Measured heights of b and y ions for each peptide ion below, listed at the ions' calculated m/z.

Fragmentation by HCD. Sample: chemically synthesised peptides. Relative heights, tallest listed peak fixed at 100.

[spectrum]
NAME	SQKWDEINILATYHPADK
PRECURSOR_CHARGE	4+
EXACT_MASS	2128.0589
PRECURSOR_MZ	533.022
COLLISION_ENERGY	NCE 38
Mz 430.230 Int 100.0 [y4]
Mz 902.437 Int 38.0 [y8]
Mz 774.342 Int 36.0 [b6]
Mz 831.400 Int 29.0 [y7]
Mz 567.289 Int 20.0 [y5]
Mz 1015.521 Int 19.0 [y9]
Mz 216.098 Int 16.0 [b2]
Mz 451.722 Int 16.0 [y8 2+]
Mz 730.352 Int 16.0 [y6]
Mz 147.113 Int 15.0 [y1]
Mz 262.140 Int 15.0 [y2]
Mz 416.203 Int 10.0 [y7 2+]
Mz 645.299 Int 10.0 [b5]
Mz 333.177 Int 8.0 [y3]
Mz 530.272 Int 8.0 [b4]
Mz 508.264 Int 7.0 [y9 2+]
Mz 887.426 Int 6.0 [b7]
Mz 1001.469 Int 5.0 [b8]
Mz 344.193 Int 4.0 [b3]
Mz 365.680 Int 4.0 [y6 2+]
Mz 215.618 Int 2.0 [y4 2+]
Mz 387.674 Int 2.0 [b6 2+]
Mz 501.238 Int 2.0 [b8 2+]
Mz 564.806 Int 2.0 [y10 2+]
Mz 614.322 Int 2.0 [b10 2+]
Mz 1114.553 Int 2.0 [b9]
Mz 323.153 Int 1.0 [b5 2+]
Mz 700.364 Int 1.0 [b12 2+]

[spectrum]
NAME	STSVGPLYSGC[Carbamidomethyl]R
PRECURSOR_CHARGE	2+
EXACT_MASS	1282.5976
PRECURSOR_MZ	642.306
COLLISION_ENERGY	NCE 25
Mz 909.425 Int 100.0 [y8]
Mz 852.403 Int 61.0 [y7]
Mz 455.216 Int 22.0 [y8 2+]
Mz 479.203 Int 18.0 [y4]
Mz 426.705 Int 17.0 [y7 2+]
Mz 548.266 Int 16.0 [y10 2+]
Mz 642.266 Int 12.0 [y5]
Mz 1095.525 Int 12.0 [y10]
Mz 189.087 Int 11.0 [b2]
Mz 276.119 Int 10.0 [b3]
Mz 504.750 Int 10.0 [y9 2+]
Mz 1008.493 Int 10.0 [y9]
Mz 432.209 Int 9.0 [b5]
Mz 375.187 Int 6.0 [b4]
Mz 642.346 Int 6.0 [b7]
Mz 392.171 Int 5.0 [y3]
Mz 755.350 Int 3.0 [y6]
Mz 378.179 Int 2.0 [y6 2+]
Mz 598.790 Int 2.0 [y11 2+]
Mz 175.119 Int 1.0 [y1]
Mz 805.409 Int 1.0 [b8]

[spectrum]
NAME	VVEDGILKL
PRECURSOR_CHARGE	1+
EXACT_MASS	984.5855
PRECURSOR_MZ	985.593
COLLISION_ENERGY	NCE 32
Mz 500.235 Int 100.0 [b5]
Mz 613.319 Int 95.9 [b6]
Mz 260.197 Int 62.6 [y2]
Mz 373.281 Int 55.6 [y3]
Mz 543.386 Int 51.5 [y5]
Mz 199.144 Int 32.3 [b2]
Mz 658.413 Int 27.3 [y6]
Mz 726.403 Int 27.3 [b7]
Mz 787.456 Int 24.2 [y7]
Mz 328.187 Int 16.2 [b3]
Mz 443.214 Int 15.1 [b4]
Mz 854.498 Int 11.1 [b8]
Mz 486.365 Int 10.1 [y4]
Mz 886.524 Int 5.1 [y8]

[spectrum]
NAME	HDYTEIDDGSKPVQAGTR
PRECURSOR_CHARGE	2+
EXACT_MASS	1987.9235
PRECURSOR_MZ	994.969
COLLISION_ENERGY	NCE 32
Mz 1000.553 Int 100.0 [y10]
Mz 253.093 Int 97.9 [b2]
Mz 728.405 Int 90.4 [y7]
Mz 1230.607 Int 76.6 [y12]
Mz 926.440 Int 63.8 [y17 2+]
Mz 868.926 Int 62.7 [y16 2+]
Mz 1343.691 Int 54.2 [y13]
Mz 646.247 Int 46.8 [b5]
Mz 1115.580 Int 44.7 [y11]
Mz 989.385 Int 37.2 [b8]
Mz 874.358 Int 35.1 [b7]
Mz 1573.782 Int 34.0 [y15]
Mz 416.156 Int 33.0 [b3]
Mz 1736.845 Int 29.8 [y16]
Mz 759.331 Int 27.7 [b6]
Mz 1472.734 Int 25.5 [y14]
Mz 404.225 Int 24.5 [y4]
Mz 532.284 Int 22.3 [y5]
Mz 1261.533 Int 20.2 [b11]
Mz 856.500 Int 17.0 [y8]
Mz 175.119 Int 8.5 [y1]

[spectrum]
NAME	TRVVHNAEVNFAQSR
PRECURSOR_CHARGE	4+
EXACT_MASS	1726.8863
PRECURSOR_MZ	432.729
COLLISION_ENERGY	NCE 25
Mz 560.797 Int 100.0 [b10 2+]
Mz 390.210 Int 79.0 [y3]
Mz 454.241 Int 66.0 [b8 2+]
Mz 503.775 Int 42.0 [b9 2+]
Mz 461.247 Int 34.0 [y4]
Mz 634.331 Int 23.0 [b11 2+]
Mz 262.151 Int 14.0 [y2]
Mz 389.720 Int 12.0 [b7 2+]
Mz 608.315 Int 10.0 [y5]
Mz 354.201 Int 6.0 [b6 2+]
Mz 175.119 Int 5.0 [y1]
Mz 593.352 Int 4.0 [b5]
Mz 304.661 Int 3.0 [y5 2+]
Mz 456.293 Int 3.0 [b4]
Mz 195.608 Int 2.0 [y3 2+]
Mz 231.127 Int 2.0 [y4 2+]
Mz 778.432 Int 2.0 [b7]
Mz 907.474 Int 2.0 [b8]
Mz 669.849 Int 1.0 [b12 2+]
Mz 707.395 Int 1.0 [b6]
Mz 1120.586 Int 1.0 [b10]

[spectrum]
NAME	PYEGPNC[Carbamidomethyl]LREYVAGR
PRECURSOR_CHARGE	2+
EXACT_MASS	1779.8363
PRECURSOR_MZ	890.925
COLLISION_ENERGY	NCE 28
Mz 696.346 Int 100.0 [y12 2+]
Mz 565.309 Int 16.0 [y5]
Mz 175.119 Int 13.0 [y1]
Mz 760.867 Int 10.0 [y13 2+]
Mz 261.123 Int 8.0 [b2]
Mz 667.835 Int 8.0 [y11 2+]
Mz 1216.542 Int 7.0 [b10]
Mz 303.178 Int 6.0 [y3]
Mz 390.166 Int 6.0 [b3]
Mz 694.352 Int 6.0 [y6]
Mz 739.840 Int 6.0 [b12 2+]
Mz 1606.732 Int 5.0 [b14]
Mz 1087.499 Int 3.0 [b9]
Mz 1478.673 Int 3.0 [b12]

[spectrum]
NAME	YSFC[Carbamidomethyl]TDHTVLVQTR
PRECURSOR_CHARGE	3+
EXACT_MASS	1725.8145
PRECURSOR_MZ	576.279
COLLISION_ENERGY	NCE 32
Mz 782.383 Int 100.0 [y13 2+]
Mz 738.867 Int 79.0 [y12 2+]
Mz 665.333 Int 65.0 [y11 2+]
Mz 616.378 Int 54.0 [y5]
Mz 251.103 Int 37.0 [b2]
Mz 816.494 Int 36.0 [y7]
Mz 715.446 Int 32.0 [y6]
Mz 503.294 Int 30.0 [y4]
Mz 404.225 Int 24.0 [y3]
Mz 662.306 Int 22.0 [b11 2+]
Mz 175.119 Int 18.0 [y1]
Mz 953.553 Int 18.0 [y8]
Mz 477.280 Int 15.0 [y8 2+]
Mz 585.317 Int 15.0 [y10 2+]
Mz 1169.627 Int 12.0 [y10]
Mz 1068.580 Int 10.0 [y9]
Mz 276.167 Int 8.0 [y2]
Mz 1329.658 Int 4.0 [y11]

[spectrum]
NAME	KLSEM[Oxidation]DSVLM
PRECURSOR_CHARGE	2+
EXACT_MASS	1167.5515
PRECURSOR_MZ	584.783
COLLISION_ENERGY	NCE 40
Mz 150.058 Int 100.0 [y1]
Mz 263.142 Int 43.0 [y2]
Mz 807.355 Int 25.0 [b7]
Mz 906.424 Int 23.0 [b8]
Mz 720.323 Int 13.0 [b6]
Mz 242.186 Int 9.0 [b2]
Mz 458.261 Int 9.0 [b4]
Mz 605.296 Int 9.0 [b5]
Mz 329.218 Int 7.0 [b3]
Mz 404.181 Int 6.0 [b7 2+]
Mz 303.152 Int 5.0 [b5 2+]
Mz 360.665 Int 3.0 [b6 2+]
Mz 1019.508 Int 2.0 [b9]